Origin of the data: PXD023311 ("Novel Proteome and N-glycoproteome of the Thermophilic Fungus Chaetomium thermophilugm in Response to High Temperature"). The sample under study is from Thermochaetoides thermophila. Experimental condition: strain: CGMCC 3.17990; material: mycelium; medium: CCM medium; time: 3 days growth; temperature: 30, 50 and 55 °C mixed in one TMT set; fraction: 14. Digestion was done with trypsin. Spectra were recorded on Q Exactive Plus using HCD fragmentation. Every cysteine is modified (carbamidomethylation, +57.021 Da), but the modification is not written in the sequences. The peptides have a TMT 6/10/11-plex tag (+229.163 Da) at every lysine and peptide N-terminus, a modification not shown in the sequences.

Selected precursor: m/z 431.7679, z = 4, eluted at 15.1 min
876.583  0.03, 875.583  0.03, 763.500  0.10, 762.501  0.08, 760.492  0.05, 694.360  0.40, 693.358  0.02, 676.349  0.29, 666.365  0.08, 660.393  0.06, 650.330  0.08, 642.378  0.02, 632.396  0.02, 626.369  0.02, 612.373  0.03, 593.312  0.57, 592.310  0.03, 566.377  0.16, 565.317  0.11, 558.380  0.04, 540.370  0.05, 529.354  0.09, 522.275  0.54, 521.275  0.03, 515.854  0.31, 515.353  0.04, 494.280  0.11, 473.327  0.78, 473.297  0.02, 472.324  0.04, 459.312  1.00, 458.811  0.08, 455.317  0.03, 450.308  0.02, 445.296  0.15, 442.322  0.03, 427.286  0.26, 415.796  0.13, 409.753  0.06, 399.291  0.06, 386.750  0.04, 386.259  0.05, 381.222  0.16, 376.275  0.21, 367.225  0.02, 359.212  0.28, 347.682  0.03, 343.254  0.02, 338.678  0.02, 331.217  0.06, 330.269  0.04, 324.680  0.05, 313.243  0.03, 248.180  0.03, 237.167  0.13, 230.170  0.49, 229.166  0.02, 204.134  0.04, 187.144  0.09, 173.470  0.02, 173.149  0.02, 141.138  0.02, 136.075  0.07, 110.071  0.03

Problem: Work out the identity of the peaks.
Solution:
| m/z | ion |
|---|---|
| 376.275 | y1 +K |
| 473.327 | y2 +P |
| 237.167 | y2^2 |
| 415.796 | y3^2 +K |
| 459.312 | y4^2 +S |
| 515.854 | y5^2 +I |
| 566.377 | y6^2 +T |
| 359.212 | b1 +E |
| 522.275 | b2 +Y |
| 593.312 | b3 +A |
| 694.360 | b4 +T |
| 626.369 | b7^2 +ISK |
| 455.317 | y2-H2O |
| 450.308 | y4-H2O^2 |
| 676.349 | b4-H2O |
| 331.217 | a1 |
| 494.280 | a2 |
| 565.317 | a3 |
| 666.365 | a4 |
| 427.286 | internal SK-H2O |
| 445.296 | internal SK |
| 540.370 | internal ISK-H2O |
| 558.380 | internal ISK |
| 136.075 | Y immonium |
| 230.170 | whole tag |

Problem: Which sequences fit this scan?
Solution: EYATISKPK
Posterior probability: 0.99
Next best: none close

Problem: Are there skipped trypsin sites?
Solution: The peptide contains none.

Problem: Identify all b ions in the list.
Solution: b1, b2, b3, b4 and b7.